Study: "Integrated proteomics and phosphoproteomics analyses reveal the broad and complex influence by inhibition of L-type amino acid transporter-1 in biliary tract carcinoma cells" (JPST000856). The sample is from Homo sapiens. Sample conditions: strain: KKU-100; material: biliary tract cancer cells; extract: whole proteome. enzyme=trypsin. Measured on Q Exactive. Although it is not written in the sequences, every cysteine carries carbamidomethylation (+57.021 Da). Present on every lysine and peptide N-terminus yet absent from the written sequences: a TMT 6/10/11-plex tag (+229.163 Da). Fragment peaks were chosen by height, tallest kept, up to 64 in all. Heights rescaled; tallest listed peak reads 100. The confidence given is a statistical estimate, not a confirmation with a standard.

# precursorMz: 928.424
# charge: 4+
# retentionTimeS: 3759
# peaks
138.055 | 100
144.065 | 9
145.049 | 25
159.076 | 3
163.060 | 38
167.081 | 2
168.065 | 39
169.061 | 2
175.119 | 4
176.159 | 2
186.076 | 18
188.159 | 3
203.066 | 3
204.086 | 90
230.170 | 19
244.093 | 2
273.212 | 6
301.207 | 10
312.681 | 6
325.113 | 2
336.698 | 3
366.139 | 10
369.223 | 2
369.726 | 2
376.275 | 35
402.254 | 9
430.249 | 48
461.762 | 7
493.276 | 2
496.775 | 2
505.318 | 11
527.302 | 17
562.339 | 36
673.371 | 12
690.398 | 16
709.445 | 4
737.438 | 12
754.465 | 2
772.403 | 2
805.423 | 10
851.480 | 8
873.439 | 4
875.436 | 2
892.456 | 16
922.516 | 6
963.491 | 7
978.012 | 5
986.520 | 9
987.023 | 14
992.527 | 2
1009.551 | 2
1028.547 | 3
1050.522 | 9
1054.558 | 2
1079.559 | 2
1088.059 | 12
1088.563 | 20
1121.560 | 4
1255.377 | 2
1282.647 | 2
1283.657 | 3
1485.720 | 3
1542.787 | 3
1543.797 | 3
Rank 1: AEPPLNASASDQGEK, glycosylated (about 1737 Da of glycan, composition uncertain), taking the precursor as the M+2 isotope peak
Confidence: 90%
Next best: none
Labelled peaks: HexNAc fragment = 138.06 | HexNAc = 204.09 | b(2) = 430.25 | HexNAc-2H2O = 168.07 | y(3) = 562.34 | y(1) = 376.28 | Y1++ isotope = 1088.56 | whole tag = 230.17 | HexNAc-H2O = 186.08 | b(3) = 527.30 | y(4) = 690.40 | y(6) = 892.46 | Y0++ isotope = 987.02 | b(5) = 737.44 | y(4)-NH3 = 673.37 | Y1++ = 1088.06 | y(2) = 505.32 | y(5) = 805.42 | HexHexNAc = 366.14 | b(1) = 301.21 | y(8) = 1050.52 | a(2) = 402.25 | Y0++ = 986.52 | HexNAc fragment = 144.07 | b(6) = 851.48 | y(7) = 963.49 | b(7) = 922.52 | a(1) = 273.21 | a(5) = 709.45 | y(9) = 1121.56 | y(13) isotope = 1543.80 | internal AS = 159.08 | b(11) isotope = 1283.66 | y(13) = 1542.79 | y(4)-H2O++ = 336.70 | internal SD = 203.07 | b(8)-NH3 = 992.53 | y(6)-NH3 = 875.44 | b(11) = 1282.65 | internal PPLNA = 493.28 | b(8) = 1009.55 | internal DQ = 244.09